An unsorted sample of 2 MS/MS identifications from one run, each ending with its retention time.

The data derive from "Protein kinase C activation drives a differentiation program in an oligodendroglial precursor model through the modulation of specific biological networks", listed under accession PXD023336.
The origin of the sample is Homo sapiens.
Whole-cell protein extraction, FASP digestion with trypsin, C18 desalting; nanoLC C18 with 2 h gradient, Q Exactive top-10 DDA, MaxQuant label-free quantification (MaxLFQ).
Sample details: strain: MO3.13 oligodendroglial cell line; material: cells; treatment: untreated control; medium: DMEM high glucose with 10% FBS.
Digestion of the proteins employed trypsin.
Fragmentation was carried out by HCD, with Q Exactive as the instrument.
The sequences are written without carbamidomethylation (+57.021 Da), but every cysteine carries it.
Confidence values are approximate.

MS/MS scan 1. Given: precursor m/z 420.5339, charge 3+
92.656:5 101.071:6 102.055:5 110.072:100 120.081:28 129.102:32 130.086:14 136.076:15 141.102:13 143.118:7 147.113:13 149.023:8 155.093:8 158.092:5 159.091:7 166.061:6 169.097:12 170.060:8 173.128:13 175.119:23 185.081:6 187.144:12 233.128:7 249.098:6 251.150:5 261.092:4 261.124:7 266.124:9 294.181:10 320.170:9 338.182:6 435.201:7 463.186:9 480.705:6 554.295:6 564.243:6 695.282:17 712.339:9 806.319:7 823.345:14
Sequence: VSIHQMEMER, 99%
Ion assignments: 101.071 immonium Q | 102.055 immonium E | 110.072 immonium H | 158.092 y1-NH3 | 169.097 b2-H2O | 175.119 y1 | 251.150 internal-IH | 261.092 internal-ME | 266.124 internal-HQ | 320.170 internal-SIH-H2O | 338.182 internal-SIH | 435.201 y3 | 480.705 y7 2+ | 564.243 y4 | 695.282 y5 | 806.319 y6-NH3 | 823.345 y6
Recorded at 34.0 min

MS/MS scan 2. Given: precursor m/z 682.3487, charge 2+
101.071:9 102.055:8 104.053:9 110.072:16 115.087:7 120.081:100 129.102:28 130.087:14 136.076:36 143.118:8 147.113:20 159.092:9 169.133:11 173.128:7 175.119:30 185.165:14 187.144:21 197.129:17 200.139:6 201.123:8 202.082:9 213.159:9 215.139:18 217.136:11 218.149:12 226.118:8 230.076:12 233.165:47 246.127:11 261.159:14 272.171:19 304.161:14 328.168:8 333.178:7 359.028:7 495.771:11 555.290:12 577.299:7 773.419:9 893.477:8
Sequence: FLESNPVMIDAK, 99%
Ion assignments: 102.055 immonium E | 104.053 immonium M | 120.081 immonium F | 129.102 y1-H2O | 130.087 y1-NH3 | 147.113 y1 | 200.139 y2-H2O | 201.123 y2-NH3 | 218.149 y2 | 233.165 a2 | 261.159 b2 | 328.168 internal-PVM | 333.178 y3 | 577.299 y5 | 773.419 y7
Recorded at 68.4 min